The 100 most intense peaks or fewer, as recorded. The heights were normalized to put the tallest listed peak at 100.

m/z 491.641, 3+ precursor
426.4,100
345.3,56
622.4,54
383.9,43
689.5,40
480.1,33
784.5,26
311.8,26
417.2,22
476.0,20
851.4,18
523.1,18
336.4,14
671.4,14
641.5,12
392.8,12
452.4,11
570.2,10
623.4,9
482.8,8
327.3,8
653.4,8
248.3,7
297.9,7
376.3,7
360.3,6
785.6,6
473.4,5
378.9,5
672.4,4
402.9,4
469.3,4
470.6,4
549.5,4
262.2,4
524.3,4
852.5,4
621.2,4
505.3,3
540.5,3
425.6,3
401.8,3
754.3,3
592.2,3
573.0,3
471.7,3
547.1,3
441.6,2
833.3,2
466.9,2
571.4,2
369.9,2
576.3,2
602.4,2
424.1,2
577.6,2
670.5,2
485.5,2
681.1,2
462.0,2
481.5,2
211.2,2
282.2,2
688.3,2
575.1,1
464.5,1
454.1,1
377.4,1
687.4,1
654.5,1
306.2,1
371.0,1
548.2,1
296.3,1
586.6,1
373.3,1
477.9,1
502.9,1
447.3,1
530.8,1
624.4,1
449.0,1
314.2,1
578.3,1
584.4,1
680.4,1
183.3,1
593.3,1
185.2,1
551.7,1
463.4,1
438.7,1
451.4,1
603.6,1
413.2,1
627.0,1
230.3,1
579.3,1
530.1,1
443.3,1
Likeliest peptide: [TMT6plex]-IGK[Acetyl]TLPSEK[TMT6plex]
Confidence: confident
PTMs: a TMT 6/10/11-plex tag on the N-terminus, acetylation on K3 and a TMT 6/10/11-plex tag on K9
Chemical formula: C61[13C]8H119N13[15N]2O19
Intensity explained: 38%
From protein: Zinc finger protein 638 (ZNF638, Q14966)
Residues: 1858-1866
Precursor neutral mass: 1471.901 Da
Assigned peaks:
* 376.3 = y1
* 505.3 = y2
* 592.2 = y3
* 689.5 = y4
* 345.3 = y4²⁺
* 401.8 = y5²⁺
* 452.4 = y6²⁺
* 570.2 = b3
* 671.4 = b4
* 784.5 = b5
* 549.5 = b8²⁺
* 383.9 = b5-H2O²⁺
* 476.0 = b7-H2O²⁺
* 336.4 = b4²⁺ or y4-H2O²⁺
* 392.8 = b5²⁺ or y5-H2O²⁺
* 377.4 = y1+i
* 571.4 = b3+i
* 593.3 = y3+i
* 672.4 = b4+i
* 785.6 = b5+i

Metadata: Sample origin: Homo sapiens. Cell lysates digested, acetyl-lysine peptides enriched with an antibody, TMT-10plex labelled with a pooled bridge channel, analysed by LC-MS/MS on an Orbitrap Fusion. Experimental condition: material: cells; health: high grade serous ovarian cancer; extract: acetyl-lysine peptide enrichment (acetylome); multiplexed conditions: cell line pairs (platinum-sensitive and resistant), carboplatin 8 h, 24 h or vehicle, plus bridge channel. For digestion, trypsin was used. Precursors were fragmented using CID; instrument: Orbitrap Fusion. Expect fragment mass errors of up to 0.5 m/z.